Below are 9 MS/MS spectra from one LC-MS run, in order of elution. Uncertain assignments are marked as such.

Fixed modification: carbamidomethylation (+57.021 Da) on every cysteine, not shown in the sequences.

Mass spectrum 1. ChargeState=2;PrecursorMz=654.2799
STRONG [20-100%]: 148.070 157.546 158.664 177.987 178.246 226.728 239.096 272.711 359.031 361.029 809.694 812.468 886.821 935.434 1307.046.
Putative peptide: NEECEVEKDR - possible, 60%
Peaks accounted for:
- 935.43: y7

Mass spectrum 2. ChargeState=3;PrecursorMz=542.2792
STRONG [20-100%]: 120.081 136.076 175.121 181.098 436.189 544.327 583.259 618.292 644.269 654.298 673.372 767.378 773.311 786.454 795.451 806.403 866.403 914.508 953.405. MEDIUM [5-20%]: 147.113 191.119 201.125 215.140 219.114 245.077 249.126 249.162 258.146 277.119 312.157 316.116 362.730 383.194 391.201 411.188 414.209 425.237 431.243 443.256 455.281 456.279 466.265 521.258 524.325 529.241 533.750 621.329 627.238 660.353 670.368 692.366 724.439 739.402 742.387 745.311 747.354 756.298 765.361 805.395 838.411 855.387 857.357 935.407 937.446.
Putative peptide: M(ox)NQAHIQLELQQR - probable, 90%
Theoretical neutral mass: 1623.8151 Da; Precursor mass error: +0.4 ppm; Share of listed intensity explained: 12%; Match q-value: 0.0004
Peaks accounted for:
- 544.33: y4
- 786.45: y6
- 673.37: y5
- 914.51: y7
- 175.12: y1
- 739.40: y12²⁺
- 411.19: b7-H2O²⁺
- 431.24: y3
- 414.21: y3-NH3
Likely interfering peptide: FATFQDAER (2+, m/z 542.76): b2 219.11, y5 618.29, y6 765.36, y7 866.40, y8 937.45

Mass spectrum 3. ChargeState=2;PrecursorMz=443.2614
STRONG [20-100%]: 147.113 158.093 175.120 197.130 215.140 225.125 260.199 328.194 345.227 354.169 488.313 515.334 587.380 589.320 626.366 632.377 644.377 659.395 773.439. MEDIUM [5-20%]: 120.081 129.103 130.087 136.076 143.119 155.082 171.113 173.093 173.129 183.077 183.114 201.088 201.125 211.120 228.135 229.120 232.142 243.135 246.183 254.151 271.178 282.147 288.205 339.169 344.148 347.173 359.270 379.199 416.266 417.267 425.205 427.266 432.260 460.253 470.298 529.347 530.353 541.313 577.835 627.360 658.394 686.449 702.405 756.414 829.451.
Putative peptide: LNELQLR - probable, 90%
Theoretical neutral mass: 884.5080 Da; Precursor mass error: +0.3 ppm; Share of listed intensity explained: 10%; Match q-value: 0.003
Peaks accounted for:
- 175.12: y1
- 158.09: y1-NH3
- 288.21: y2
- 228.14: b2
- 658.39: y5
- 529.35: y4
- 271.18: y2-NH3
- 339.17: b3-H2O
- 416.27: y3

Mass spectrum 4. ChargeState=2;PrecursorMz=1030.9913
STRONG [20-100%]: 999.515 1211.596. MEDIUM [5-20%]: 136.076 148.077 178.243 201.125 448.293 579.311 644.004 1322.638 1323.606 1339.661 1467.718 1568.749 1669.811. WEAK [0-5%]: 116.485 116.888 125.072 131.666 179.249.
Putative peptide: EVYTTQQPDGTYVTTTTR - probable, 90%
Theoretical neutral mass: 2059.9698 Da; Precursor mass error: -0.9 ppm; Share of listed intensity explained: 79%; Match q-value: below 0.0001
Peaks accounted for:
- 1211.60: y11
- 999.52: y9
- 1339.66: y12
- 1467.72: y13
- 1322.64: y12-NH3
- 1568.75: y14
- 136.08: imm. Y
- 1669.81: y15
- 579.31: y5
- 201.13: a2

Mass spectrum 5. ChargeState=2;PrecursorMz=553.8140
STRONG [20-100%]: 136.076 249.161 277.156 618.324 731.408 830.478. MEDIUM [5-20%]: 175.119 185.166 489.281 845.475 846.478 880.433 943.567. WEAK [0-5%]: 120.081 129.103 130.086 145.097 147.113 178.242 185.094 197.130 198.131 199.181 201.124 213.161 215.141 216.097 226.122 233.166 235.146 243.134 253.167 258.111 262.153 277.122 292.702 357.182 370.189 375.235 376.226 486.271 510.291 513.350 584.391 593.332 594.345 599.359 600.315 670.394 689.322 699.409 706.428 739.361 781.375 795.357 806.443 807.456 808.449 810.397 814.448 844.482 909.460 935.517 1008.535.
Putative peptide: YIVLENISR - confident, 99%
Theoretical neutral mass: 1105.6132 Da; Precursor mass error: +0.3 ppm; Share of listed intensity explained: 74%; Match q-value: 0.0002
Peaks accounted for:
- 830.48: y7
- 249.16: a2
- 731.41: y6
- 277.16: b2
- 618.32: y5
- 136.08: imm. Y
- 489.28: y4
- 175.12: y1
- 845.48: b7
- 185.17: int IV-CO
- 943.57: y8
- 376.23: b3
- 213.16: int IV
- 262.15: y2
- 201.12: int IS
- 600.32: y5-H2O
- 215.14: int LE-CO
- 243.13: int LE
- 375.24: y3

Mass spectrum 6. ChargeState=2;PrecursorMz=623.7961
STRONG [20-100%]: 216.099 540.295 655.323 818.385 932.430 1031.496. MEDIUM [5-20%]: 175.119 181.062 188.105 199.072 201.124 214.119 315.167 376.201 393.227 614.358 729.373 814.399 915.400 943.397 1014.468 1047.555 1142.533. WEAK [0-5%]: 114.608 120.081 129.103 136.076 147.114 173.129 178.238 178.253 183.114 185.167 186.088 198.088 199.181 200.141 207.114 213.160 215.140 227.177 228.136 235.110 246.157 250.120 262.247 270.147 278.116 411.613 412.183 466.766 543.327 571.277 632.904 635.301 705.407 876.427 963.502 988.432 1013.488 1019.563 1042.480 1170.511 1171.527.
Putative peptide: SQVNYDFFAR - confident, 99%
Theoretical neutral mass: 1245.5778 Da; Precursor mass error: -0.2 ppm; Share of listed intensity explained: 76%; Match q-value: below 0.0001
Peaks accounted for:
- 1031.50: y8
- 216.10: b2
- 932.43: y7
- 818.39: y6
- 540.30: y4
- 655.32: y5
- 199.07: b2-NH3
- 915.40: y7-NH3
- 175.12: y1
- 315.17: b3
- 393.23: y3
- 1142.53: y9-NH3
- 214.12: int VN
- 1014.47: y8-NH3
- 188.11: a2
- 376.20: y3-NH3
- 571.28: y9-H2O²⁺
- 120.08: imm. F
- 228.14: int QV
- 246.16: y2
- 136.08: imm. Y
- 1013.49: y8-H2O
- 412.18: b4-NH3
- 278.12: int NY
- 250.12: int NY-CO
- 200.14: int QV-CO
- 198.09: b2-H2O

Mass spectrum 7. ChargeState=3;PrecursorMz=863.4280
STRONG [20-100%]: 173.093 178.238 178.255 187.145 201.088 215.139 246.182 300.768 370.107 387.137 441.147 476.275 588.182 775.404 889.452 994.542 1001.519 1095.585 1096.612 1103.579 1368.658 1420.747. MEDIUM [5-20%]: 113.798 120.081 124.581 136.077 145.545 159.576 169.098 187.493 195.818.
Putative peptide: AELSADPFAHEFGITINPAMTEVK - probable, 90%
Theoretical neutral mass: 2587.2628 Da; Precursor mass error: -0.3 ppm; Share of listed intensity explained: 51%; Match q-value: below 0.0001
Peaks accounted for:
- 201.09: b2
- 775.40: y7
- 889.45: y8
- 173.09: a2
- 1001.52: y18²⁺
- 476.28: y4
- 1420.75: y13
- 1103.58: y10
- 187.15: int IT-CO
- 246.18: y2
- 215.14: int IT
- 169.10: int PA
- 120.08: imm. F

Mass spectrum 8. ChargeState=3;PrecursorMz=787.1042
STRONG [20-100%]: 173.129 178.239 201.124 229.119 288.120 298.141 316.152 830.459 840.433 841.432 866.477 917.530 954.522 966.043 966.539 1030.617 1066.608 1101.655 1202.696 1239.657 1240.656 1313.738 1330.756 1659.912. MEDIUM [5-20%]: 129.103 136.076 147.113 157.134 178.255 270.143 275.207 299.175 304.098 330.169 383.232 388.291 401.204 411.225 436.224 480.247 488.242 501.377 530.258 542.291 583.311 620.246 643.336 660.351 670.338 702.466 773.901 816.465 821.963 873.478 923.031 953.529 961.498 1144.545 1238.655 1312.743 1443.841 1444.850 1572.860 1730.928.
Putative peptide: VESLSIASEIQTALTDAEILKK - confident, 99%
Theoretical neutral mass: 2358.2894 Da; Precursor mass error: +0.6 ppm; Share of listed intensity explained: 57%; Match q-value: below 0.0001
Peaks accounted for:
- 201.12: a2
- 229.12: b2
- 1330.76: y12
- 1202.70: y11
- 917.53: y8
- 298.14: b3-H2O
- 1030.62: y9
- 966.54: y18²⁺ M+1
- 1101.66: y10
- 1240.66: b12-H2O
- 316.15: b3
- 830.46: y15²⁺
- 288.12: int ASE
- 1659.91: y15
- 1313.74: y12-NH3
- 966.04: y18²⁺
- 275.21: y2
- 1444.85: y13 M+1
- 411.23: b4-H2O
- 1443.84: y13
- 388.29: y3
- 501.38: y4
- 1730.93: y16
- 129.10: y1-H2O
- 147.11: y1
- 401.20: int IASE
- 1312.74: y12-H2O

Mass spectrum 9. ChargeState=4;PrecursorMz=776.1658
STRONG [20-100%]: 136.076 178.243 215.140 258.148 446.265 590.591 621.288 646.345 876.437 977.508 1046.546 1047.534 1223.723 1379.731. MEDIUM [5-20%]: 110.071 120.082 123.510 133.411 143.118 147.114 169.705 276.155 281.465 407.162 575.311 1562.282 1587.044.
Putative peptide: LTYENIATVVFSHPLIGTVGLTEAEAVEK - probable, 90%
Theoretical neutral mass: 3100.6332 Da; Precursor mass error: +0.3 ppm; Share of listed intensity explained: 63%; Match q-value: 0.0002
Peaks accounted for:
- 876.44: y8
- 646.35: y6
- 1046.55: y10
- 446.27: y4
- 215.14: b2
- 136.08: imm. Y
- 258.15: y2-H2O
- 621.29: b5
- 575.31: y5
- 147.11: y1
- 407.16: int YEN
- 276.16: y2
- 120.08: imm. F
- 110.07: imm. H

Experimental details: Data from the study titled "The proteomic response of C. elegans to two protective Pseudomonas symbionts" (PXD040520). Sample organism: Caenorhabditis elegans. About 1,500 worms per replicate were lysed with SDS/guanidinium buffer, sonicated with glass beads, reduced, alkylated and digested by SP3. Label-free DDA HCD nanoLC-MS/MS used a 2 h gradient on a 50 cm C18 column with an Orbitrap Fusion Lumos. Conditions of this sample: material: whole body; genotype: wild type; treatment: Pseudomonas lurida MYb11; time: 12 h post L4 (young adult); medium: peptone-free medium plates. The peptides result from digestion with trypsin. MS/MS on Orbitrap Fusion Lumos, fragmentation by HCD.